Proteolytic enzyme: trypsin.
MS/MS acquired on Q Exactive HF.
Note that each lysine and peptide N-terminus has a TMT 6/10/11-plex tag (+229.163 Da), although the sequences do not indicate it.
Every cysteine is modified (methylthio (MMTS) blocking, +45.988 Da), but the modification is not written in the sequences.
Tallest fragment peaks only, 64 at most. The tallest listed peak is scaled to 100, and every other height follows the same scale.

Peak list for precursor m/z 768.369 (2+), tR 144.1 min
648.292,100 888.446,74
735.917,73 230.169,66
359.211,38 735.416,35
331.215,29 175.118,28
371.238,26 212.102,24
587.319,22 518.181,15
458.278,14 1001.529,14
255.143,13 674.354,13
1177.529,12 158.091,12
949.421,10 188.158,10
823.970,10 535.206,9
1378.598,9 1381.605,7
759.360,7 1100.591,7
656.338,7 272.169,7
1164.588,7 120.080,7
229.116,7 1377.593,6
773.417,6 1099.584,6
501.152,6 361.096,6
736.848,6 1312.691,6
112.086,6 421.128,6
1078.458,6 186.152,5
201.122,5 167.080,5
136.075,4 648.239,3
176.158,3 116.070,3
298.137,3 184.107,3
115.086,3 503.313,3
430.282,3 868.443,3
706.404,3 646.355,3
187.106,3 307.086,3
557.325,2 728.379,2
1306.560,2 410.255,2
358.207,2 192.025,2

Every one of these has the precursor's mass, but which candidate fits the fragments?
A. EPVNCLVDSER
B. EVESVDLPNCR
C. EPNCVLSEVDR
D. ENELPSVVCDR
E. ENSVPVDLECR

B

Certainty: 99%
Ion assignments:
imm R-17: 112.086
y1-17: 158.091
y1: 175.118
PN-28 internal: 184.107
SV internal: 187.106
VE-28 internal: 201.122
PN internal: 212.102
VE internal: 229.116
intact tag: 230.169
y2-17: 307.086
a1: 331.215
b1: 359.211
PNC internal: 361.096
y3-17: 421.128
a2: 430.282
b2: 458.278
y4-17: 518.181
y4: 535.206
b3: 587.319
a4: 646.355
y5: 648.292
b4-18: 656.338
b4: 674.354
prec-18^2: 759.360
b5: 773.417
b6: 888.446
y8: 949.421
b7: 1001.529
y9: 1078.458
y10: 1177.529